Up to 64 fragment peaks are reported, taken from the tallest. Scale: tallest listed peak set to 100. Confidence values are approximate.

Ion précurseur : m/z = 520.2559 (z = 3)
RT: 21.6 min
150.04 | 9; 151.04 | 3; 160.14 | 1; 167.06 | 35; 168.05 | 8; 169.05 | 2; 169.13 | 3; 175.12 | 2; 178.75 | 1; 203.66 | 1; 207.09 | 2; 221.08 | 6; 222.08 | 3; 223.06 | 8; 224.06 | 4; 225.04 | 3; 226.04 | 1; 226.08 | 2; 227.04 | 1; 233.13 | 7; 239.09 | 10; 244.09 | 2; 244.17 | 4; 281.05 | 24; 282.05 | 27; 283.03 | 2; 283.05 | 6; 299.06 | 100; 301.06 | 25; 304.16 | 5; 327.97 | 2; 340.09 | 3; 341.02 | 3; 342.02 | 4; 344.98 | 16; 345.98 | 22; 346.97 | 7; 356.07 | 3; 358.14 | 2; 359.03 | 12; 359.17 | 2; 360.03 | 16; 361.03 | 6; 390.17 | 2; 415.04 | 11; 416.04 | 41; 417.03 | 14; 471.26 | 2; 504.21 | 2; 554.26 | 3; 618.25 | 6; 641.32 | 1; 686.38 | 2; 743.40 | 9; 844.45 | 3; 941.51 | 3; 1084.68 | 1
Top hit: M(ox)IENNPTGAQDKPK - highly likely, 90%
Elemental formula: C64H107N19O24S; Explained intensity: 8%; Cleavages seen: 7 of 13; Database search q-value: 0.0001; Protein's organism: Entamoeba histolytica; Observed mass: 1557.746 Da; Residues the ladder does not order: M1-E3, A9-K12, P13-K14
Peaks accounted for: 743.40 -> y7, 233.13 -> a2, 618.25 -> b5, 244.17 -> y2, 844.45 -> y8, 941.51 -> y9, 554.26 -> b5-CH4SO, 471.26 -> y9^2, 504.21 -> b4, 686.38 -> y6, 390.17 -> b3

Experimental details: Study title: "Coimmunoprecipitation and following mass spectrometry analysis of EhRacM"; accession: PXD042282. Sample origin: Entamoeba histolytica HM-1:IMSS. DSP crosslinking, anti-HA agarose immunoprecipitation, HA-peptide elution; SP3 cleanup, reduction/alkylation, on-bead trypsin digestion; nanoLC C18 reverse-phase, Orbitrap Fusion Lumos DDA with HCD; Mascot/Scaffold search. The proteins underwent trypsin digestion. Instrument of acquisition: Orbitrap Fusion Lumos.